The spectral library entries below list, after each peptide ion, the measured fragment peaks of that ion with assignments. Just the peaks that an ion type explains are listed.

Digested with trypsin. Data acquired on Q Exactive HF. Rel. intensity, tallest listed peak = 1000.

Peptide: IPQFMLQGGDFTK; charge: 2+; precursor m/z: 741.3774
120.081:1000 imm F
129.102:994 y1-H2O+
147.112:400 y1+
183.150:236 a2+
211.144:378 b2+
248.161:268 y2+
373.186:415 internal PQF
395.227:199 y3+
624.297:302 y6+
735.332:372 y7-NH3+
865.437:235 y8+
How sure: very strong